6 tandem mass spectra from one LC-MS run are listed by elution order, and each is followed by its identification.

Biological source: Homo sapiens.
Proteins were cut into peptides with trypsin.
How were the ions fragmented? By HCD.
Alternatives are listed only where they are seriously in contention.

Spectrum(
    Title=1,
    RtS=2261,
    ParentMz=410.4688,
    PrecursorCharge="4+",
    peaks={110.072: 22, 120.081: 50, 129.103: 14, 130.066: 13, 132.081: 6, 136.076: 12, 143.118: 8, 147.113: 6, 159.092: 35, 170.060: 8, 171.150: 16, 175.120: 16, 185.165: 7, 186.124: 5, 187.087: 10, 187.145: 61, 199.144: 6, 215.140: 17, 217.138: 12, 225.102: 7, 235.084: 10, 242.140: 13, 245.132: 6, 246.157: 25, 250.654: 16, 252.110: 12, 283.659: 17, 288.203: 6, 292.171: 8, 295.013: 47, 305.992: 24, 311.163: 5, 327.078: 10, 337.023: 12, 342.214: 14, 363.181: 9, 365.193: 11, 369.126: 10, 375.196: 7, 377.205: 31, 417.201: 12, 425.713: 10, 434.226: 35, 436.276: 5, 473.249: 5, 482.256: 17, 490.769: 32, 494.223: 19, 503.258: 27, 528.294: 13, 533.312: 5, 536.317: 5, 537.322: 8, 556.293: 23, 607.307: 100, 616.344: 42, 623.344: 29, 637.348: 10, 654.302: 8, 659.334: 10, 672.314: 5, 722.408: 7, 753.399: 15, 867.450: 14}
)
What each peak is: 175.12 = y1, 246.16 = y2, 375.20 = y3, 503.26 = y4, 616.34 = y5, 753.40 = y6, 377.21 = y6++, 867.45 = y7, 434.23 = y7++, 490.77 = y8++, 556.29 = y9++, 342.21 = b3, 528.29 = b4, 659.33 = b5, 425.71 = y7-NH3++, 482.26 = y8-NH3++, 365.19 = int. INH, 110.07 = imm H, 159.09 = imm W
Candidates:
- KNVWMINHLQEAR	secure, 99%
PTMs: none; Molecular formula: C72H115N23O19S; Protein match: Palmitoyltransferase ZDHHC17 (ZDHHC17, Q8IUH5); Measured neutral mass: 1637.846 Da

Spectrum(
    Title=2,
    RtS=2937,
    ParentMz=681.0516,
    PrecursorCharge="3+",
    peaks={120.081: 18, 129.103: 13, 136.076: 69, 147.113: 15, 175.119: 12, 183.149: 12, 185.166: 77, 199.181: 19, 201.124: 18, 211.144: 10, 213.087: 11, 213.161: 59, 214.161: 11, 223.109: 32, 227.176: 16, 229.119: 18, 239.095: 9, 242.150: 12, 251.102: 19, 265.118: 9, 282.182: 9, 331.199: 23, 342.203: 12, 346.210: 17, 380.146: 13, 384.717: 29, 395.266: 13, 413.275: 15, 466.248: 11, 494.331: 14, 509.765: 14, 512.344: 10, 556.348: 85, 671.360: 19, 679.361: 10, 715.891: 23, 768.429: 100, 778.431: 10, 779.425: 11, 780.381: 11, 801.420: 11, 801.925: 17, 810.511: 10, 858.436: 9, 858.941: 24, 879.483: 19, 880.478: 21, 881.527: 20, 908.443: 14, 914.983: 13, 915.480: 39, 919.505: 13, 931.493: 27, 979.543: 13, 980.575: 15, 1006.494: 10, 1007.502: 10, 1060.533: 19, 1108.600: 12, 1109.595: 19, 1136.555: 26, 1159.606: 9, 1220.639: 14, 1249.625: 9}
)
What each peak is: 147.11 = y1, 346.21 = y3, 556.35 = y5, 768.43 = y7, 384.72 = y7++, 931.49 = y8, 466.25 = y8++, 1060.53 = y9, 1159.61 = y10, 213.16 = b2, 413.28 = b4, 512.34 = b5, 810.51 = b8, 129.10 = y1-H2O, 395.27 = b4-H2O, 494.33 = b5-H2O, 185.17 = a2, 183.15 = int. PI-CO, 201.12 = int. VT, 211.14 = int. PI, 213.09 = int. PD, 229.12 = int. VE, 242.15 = int. IQ, 282.18 = int. PIA, 136.08 = imm Y, 214.16 = b2 isotope
Candidates:
- VLVTVIQGAVEYPDPIAQK picked at isotope +1	probable, 90%
PTMs: none; Molecular formula: C94H154N22O28; Protein match: Exportin-T (XPOT, O43592); Measured neutral mass: 2040.133 Da (M+1 peak)

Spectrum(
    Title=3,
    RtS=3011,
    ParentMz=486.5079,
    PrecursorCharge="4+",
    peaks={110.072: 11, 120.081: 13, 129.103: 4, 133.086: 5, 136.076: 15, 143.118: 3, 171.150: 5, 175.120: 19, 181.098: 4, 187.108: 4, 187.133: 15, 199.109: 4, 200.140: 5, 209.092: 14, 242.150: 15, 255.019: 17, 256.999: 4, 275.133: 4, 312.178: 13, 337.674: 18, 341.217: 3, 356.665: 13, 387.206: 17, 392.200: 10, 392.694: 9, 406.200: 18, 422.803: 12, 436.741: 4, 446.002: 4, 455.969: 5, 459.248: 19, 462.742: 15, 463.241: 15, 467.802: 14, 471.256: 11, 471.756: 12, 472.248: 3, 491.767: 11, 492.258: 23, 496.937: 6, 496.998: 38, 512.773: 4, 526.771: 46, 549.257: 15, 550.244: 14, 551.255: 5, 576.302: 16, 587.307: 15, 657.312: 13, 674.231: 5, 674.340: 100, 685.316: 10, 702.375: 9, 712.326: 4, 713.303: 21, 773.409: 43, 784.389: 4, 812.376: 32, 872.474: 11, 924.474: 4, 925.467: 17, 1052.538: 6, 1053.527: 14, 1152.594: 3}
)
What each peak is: 175.12 = y1, 312.18 = y2, 459.25 = y3, 587.31 = y4, 674.34 = y5, 337.67 = y5++, 773.41 = y6, 387.21 = y6++, 872.47 = y7, 436.74 = y7++, 657.31 = y5-NH3, 491.77 = y8-H2O++, 492.26 = y8-NH3++, 209.09 = b2-NH3, 549.26 = b5-H2O, 550.24 = b5-NH3, 275.13 = b5-H2O++, 712.33 = b6-H2O, 713.30 = b6-NH3, 356.67 = b6-H2O++, 812.38 = b7-NH3, 406.20 = b7-H2O++, 924.47 = b8-H2O, 925.47 = b8-NH3, 462.74 = b8-H2O++, 1052.54 = b9-H2O, 1053.53 = b9-NH3, 526.77 = b9-H2O++, 1152.59 = b10-NH3, 576.30 = b10-H2O++, 187.11 = int. VS, 242.15 = int. LQ, 341.22 = int. VLQ, 110.07 = imm H, 120.08 = imm F, 136.08 = imm Y, 463.24 = b8-H2O++ isotope
Candidates:
- QPGFHYVLQVVSQFHR picked at isotope +1	probable, 90%
PTMs: none; Molecular formula: C91H132N26O22; Protein match: GPI-N-acetylgalactosamine transferase PGAP4 (PGAP4, Q9BRR3); Measured neutral mass: 1942.002 Da (M+1 peak)

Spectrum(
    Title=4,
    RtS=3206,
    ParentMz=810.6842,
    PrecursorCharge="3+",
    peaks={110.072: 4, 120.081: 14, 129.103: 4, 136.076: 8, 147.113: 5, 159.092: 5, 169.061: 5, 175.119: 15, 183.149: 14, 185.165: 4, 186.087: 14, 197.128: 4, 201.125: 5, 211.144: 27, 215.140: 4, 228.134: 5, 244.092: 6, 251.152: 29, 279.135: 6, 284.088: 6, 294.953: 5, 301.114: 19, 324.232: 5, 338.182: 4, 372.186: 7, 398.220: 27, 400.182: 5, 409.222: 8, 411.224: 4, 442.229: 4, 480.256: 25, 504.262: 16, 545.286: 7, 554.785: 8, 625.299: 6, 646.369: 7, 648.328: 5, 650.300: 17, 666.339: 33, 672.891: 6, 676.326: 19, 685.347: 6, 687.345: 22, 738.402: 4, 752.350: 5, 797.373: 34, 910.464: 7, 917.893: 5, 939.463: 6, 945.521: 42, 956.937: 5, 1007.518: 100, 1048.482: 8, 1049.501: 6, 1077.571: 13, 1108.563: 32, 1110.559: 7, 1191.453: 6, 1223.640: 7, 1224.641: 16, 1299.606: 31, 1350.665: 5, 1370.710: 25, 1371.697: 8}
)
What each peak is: 175.12 = y1, 338.18 = y2, 409.22 = y3, 480.26 = y4, 666.34 = y5, 797.37 = y6, 910.46 = y7, 1007.52 = y8, 504.26 = y8++, 1108.56 = y9, 554.79 = y9++, 186.09 = b2, 301.11 = b3, 400.18 = b4, 1191.45 = b11, 169.06 = b2-NH3, 284.09 = b3-NH3, 372.19 = a4, 183.15 = int. PL-CO, 211.14 = int. PL, 244.09 = int. QD, 136.08 = imm Y, 159.09 = imm W
Candidates:
- GQDVDMMDQNGMTPLMWAAYR	secure, 99%
PTMs: none; Molecular formula: C102H156N28O33S4; Protein match: Palmitoyltransferase ZDHHC17 (ZDHHC17, Q8IUH5); Measured neutral mass: 2429.031 Da

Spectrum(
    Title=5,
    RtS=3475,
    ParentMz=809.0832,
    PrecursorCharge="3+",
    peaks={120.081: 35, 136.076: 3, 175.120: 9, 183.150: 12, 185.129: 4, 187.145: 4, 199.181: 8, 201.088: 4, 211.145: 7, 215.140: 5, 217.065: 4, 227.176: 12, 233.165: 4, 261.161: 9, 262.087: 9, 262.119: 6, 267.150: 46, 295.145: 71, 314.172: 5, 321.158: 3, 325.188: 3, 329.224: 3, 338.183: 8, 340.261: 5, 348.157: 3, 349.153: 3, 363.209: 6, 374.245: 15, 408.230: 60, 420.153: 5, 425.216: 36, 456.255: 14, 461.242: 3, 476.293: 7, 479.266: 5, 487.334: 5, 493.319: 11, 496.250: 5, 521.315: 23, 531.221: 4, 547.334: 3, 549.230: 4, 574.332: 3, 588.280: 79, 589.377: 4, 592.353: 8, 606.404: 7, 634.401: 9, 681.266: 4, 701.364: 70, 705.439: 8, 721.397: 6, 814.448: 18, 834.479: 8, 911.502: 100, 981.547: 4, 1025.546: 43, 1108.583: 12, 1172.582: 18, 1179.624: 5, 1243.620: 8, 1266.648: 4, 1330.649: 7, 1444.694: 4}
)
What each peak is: 175.12 = y1, 338.18 = y2, 425.22 = y3, 588.28 = y4, 701.36 = y5, 814.45 = y6, 911.50 = y7, 456.26 = y7++, 1025.55 = y8, 1172.58 = y9, 1243.62 = y10, 1330.65 = y11, 1444.69 = y12, 295.15 = b2, 408.23 = b3, 521.32 = b4, 634.40 = b5, 705.44 = b6, 834.48 = b7, 981.55 = b8, 321.16 = y2-NH3, 1108.58 = y9-CH4SO, 1179.62 = y10-CH4SO, 1266.65 = y11-CH4SO, 267.15 = a2, 493.32 = a4, 606.40 = a5, 183.15 = int. PI-CO, 185.13 = int. LA, 199.18 = int. LL-CO, 201.09 = int. AE, 211.15 = int. PI, 227.18 = int. LL, 233.17 = int. FL-CO, 261.16 = int. FL, 262.09 = int. M[+15.9949]N, 262.12 = int. FN, 314.17 = int. LAE, 325.19 = int. NPI, 340.26 = int. LLL, 348.16 = int. AEF, 349.15 = int. FNS, 374.25 = int. FLL, 420.15 = int. NSAM[+15.9949], 461.24 = int. LAEF, 120.08 = imm F, 136.08 = imm Y
Candidates:
- FFLLLAEFNSAM[+15.9949]NPIIYSYR	secure, 99%
PTMs: oxidation on M12; Molecular formula: C116H169N25O30S; Protein match: Lysophosphatidic acid receptor 1 (LPAR1, Q92633); Measured neutral mass: 2424.228 Da

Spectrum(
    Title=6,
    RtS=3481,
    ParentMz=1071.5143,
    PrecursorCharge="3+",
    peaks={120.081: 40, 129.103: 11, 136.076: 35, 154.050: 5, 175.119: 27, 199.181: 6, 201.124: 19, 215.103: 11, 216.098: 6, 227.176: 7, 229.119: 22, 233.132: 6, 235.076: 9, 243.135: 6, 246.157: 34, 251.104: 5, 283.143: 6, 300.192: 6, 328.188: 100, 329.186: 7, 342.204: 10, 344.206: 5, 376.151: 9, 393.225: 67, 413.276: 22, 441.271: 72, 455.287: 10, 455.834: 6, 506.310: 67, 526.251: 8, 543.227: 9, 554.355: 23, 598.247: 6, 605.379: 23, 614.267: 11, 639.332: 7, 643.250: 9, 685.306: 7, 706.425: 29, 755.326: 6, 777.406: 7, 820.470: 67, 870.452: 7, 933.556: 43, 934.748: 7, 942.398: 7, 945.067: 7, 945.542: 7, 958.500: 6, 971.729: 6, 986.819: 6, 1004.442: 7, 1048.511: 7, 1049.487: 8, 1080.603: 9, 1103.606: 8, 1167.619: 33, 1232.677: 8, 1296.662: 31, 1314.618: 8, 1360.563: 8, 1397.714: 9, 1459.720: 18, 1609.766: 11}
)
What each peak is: 175.12 = y1, 246.16 = y2, 393.23 = y3, 506.31 = y4, 605.38 = y5, 706.43 = y6, 820.47 = y7, 933.56 = y8, 229.12 = a2, 342.20 = a3, 199.18 = int. II-CO, 201.12 = int. IS, 216.10 = int. NT, 227.18 = int. II, 455.29 = int. DIII, 120.08 = imm F, 136.08 = imm Y
Candidates:
- [+42.0106]-VDIIISEWMGYC[+57.0215]LFYESMLNTVIFAR	probable, 90%
PTMs: acetylation on the N-terminus and carbamidomethylation on C12; Molecular formula: C149H222N32O41S3; Protein match: Protein arginine N-methyltransferase 8 (PRMT8, Q9NR22); Measured neutral mass: 3211.521 Da